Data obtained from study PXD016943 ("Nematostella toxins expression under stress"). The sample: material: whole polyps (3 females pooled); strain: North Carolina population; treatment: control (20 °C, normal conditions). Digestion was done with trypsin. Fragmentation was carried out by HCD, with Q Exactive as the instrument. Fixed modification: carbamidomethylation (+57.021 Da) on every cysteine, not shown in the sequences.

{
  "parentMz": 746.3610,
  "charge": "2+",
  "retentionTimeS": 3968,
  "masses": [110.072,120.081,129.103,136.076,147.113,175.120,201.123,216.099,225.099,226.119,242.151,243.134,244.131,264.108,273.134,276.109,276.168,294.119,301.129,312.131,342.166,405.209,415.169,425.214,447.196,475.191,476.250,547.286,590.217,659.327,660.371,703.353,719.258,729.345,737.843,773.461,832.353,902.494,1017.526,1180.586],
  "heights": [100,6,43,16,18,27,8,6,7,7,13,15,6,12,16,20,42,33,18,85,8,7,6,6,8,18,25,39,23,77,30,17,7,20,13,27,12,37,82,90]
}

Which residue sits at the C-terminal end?
R, that is, arginine.

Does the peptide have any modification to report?
No modification to report.

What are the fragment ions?
* 110.072 = Imm-H
* 136.076 = Imm-Y
* 175.120 = y1+
* 225.099 = int(SH)
* 243.134 = int(EL)
* 273.134 = int(HY-CO)
* 276.168 = y2+
* 294.119 = b3-H2O+
* 301.129 = int(HY)
* 312.131 = b3+
* 405.209 = y3+
* 475.191 = b4+
* 476.250 = y4+
* 547.286 = y5+
* 590.217 = b5+
* 659.327 = y11++
* 660.371 = y6+
* 719.258 = b6+
* 737.843 = prec-NH3++
* 773.461 = y7+
* 832.353 = b7+
* 902.494 = y8+
* 1017.526 = y9+
* 1180.586 = y10+

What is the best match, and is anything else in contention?
1. SSHYDELLAAETR - confident

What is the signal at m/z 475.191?
m/z 475.191 is b4+: the first 4 residues (SSHY), charge 1+.

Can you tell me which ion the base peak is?
That's Imm-H at m/z 110.072, in other words the immonium ion of histidine.

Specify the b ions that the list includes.
b3, b4, b5, b6 and b7.